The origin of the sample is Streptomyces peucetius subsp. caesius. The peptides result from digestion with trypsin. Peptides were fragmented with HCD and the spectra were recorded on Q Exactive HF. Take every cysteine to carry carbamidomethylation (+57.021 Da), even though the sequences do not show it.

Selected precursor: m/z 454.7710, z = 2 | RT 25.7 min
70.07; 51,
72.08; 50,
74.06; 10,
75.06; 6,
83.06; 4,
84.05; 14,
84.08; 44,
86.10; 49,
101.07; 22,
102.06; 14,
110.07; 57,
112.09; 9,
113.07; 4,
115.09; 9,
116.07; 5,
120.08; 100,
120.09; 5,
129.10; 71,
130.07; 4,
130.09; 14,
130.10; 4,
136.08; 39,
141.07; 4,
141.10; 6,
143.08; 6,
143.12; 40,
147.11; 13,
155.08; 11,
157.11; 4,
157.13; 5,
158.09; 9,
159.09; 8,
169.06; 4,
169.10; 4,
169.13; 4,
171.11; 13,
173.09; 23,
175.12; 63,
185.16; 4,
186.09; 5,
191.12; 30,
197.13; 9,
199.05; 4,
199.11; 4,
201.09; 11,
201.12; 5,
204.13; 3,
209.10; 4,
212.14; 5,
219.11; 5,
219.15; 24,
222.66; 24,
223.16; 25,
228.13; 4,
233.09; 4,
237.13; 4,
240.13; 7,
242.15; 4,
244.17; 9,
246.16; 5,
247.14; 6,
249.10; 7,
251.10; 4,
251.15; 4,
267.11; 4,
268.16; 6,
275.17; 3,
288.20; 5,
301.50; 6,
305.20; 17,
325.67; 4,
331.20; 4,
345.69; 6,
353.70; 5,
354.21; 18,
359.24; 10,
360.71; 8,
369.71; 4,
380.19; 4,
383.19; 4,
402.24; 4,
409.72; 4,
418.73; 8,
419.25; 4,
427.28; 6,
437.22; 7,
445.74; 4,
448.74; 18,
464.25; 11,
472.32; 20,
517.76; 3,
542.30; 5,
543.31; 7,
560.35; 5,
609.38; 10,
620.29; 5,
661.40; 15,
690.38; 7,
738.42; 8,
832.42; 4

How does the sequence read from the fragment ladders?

From precursor m/z 454.7710 and charge 2+, the neutral mass comes to 907.527 Da.

Starting from water plus a proton (19.018), the y series reads from the C-terminus:
y1 175.12: +156.10 = R
y2 246.16: +71.04 = A
y3 359.24: +113.08 = L/I
y4 472.32: +113.08 = L/I
y5 609.38: +137.06 = H
y6 738.42: +129.04 = E
What remains between the final y ion and the whole peptide (MH+)? 170.11 = a gap that fits A + V, or G + L/I (order open)

b series, read from the N-terminus, beginning at a proton (1.007):
b2 171.11: +170.10 = a gap that fits A + V, or G + L/I (order open)
b4 437.22: +266.11 = a gap that fits E + H (order open)

Result: [170.10 Da]EHLLAR, incomplete where a mass is shown. Mass does not tell L from I, so L stands for either.

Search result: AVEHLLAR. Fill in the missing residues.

170.10 = AV (calculated 170.106)
Its calculated mass is 907.524 Da, and the precursor gives 907.527.

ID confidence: firm, 99%
Fragment annotation:
  72.08 V immonium
  84.05 E-H2O immonium
  86.10 L/I immonium
  102.06 E immonium
  110.07 H immonium
  112.09 R-NH3 immonium
  143.12 a2
  157.11 y1-H2O
  158.09 y1-NH3
  171.11 b2
  175.12 y1
  219.11 b4^2
  246.16 y2
  305.20 y5^2
  359.24 y3
  360.71 y6-H2O^2
  369.71 y6^2
  380.19 int(EHL)
  419.25 y7^2
  437.22 b4
  472.32 y4
  609.38 y5
  738.42 y6